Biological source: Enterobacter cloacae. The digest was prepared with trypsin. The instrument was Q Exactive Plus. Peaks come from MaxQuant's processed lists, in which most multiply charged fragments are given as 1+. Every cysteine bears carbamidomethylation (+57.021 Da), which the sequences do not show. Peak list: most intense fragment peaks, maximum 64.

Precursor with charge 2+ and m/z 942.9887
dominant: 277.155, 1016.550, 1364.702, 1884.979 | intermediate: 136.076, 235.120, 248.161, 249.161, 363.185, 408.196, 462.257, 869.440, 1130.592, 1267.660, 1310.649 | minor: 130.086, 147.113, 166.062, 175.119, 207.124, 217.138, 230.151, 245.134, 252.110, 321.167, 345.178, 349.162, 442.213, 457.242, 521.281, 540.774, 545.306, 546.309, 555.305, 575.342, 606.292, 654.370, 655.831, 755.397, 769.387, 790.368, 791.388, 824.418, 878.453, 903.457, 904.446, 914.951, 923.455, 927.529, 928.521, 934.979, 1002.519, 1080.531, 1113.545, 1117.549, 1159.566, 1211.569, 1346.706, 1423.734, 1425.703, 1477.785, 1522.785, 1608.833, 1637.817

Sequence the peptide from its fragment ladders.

At charge 2+, a precursor m/z of 942.9887 gives a neutral mass of 1883.963 Da.

Beginning at water plus a proton (19.018), read the y ions from the C-terminus:
y1 147.113: +128.095 = K
y2 248.161: +101.048 = T
y3 363.185: +115.024 = D
y4 462.257: +99.072 = V
y5 575.342: +113.085 = L/I
y? 1016.550: +441.208 = residues not identified by this step
y? 1130.592: +114.042 = N
y? 1267.660: +137.068 = H
y? 1364.702: +97.042 = P
y? 1477.785: +113.083 = L/I
y? 1608.833: +131.048 = M
How far from the last y ion to MH+? 276.14 = a gap that may be L/I + Y (this step gives no order)

b series (read from the N-terminus; start 1.007, a proton):
b2 277.155: +276.148 = a gap that may be L/I + Y (this step gives no order)
b3 408.196: +131.041 = M
b4 521.281: +113.085 = L/I
b6 755.397: +234.116 = a gap that may be A + Y, or F + S, or H + P (this step gives no order)
b7 869.440: +114.043 = N
b9 1080.531: +211.091 = a gap that may be N + P (this step gives no order)
b10 1211.569: +131.038 = M
b11 1310.649: +99.080 = V
b12 1423.734: +113.085 = L/I
b13 1522.785: +99.051 = V
b14 1637.817: +115.032 = D
Remaining mass between the last b ion and MH+ - H2O: 229.14 = a gap that may be K + T (this step gives no order)

Result: <276.148>MLPHN<211.091>MVLVDTK, incomplete where a mass is shown. L = Leu or Ile.

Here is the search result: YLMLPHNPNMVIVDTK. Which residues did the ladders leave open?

The gap of 276.148 is YL, calculated 276.147.
The gap of 211.091 is PN, calculated 211.096.
Total: 1883.964 Da calculated, 1883.963 Da from the precursor.

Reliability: 99%
Peak identities: 147.113 y1 | 248.161 y2 | 363.185 y3 | 462.257 y4 | 575.342 y5 | 1016.550 y9 | 1130.592 y10 | 1267.660 y11 | 1364.702 y12 | 1477.785 y13 | 1608.833 y14 | 277.155 b2 | 408.196 b3 | 521.281 b4 | 755.397 b6 | 869.440 b7 | 1080.531 b9 | 540.774 b9 2+ | 1211.569 b10 | 606.292 b10 2+ | 1310.649 b11 | 655.831 b11 2+ | 1423.734 b12 | 1522.785 b13 | 1637.817 b14 | 130.086 y1-NH3 | 230.151 y2-H2O | 345.178 y3-H2O | 1346.706 y12-H2O | 249.161 a2 | 1884.979 p | 207.124 int(PH-CO) | 217.138 int(LM-CO) | 235.120 int(PH) | 245.134 int(LM) | 252.110 int(HN) | 349.162 int(PHN) | 442.213 int(PNMV) | 555.305 int(PNMVI) | 654.370 int(PNMVIV) | 136.076 imm(Y)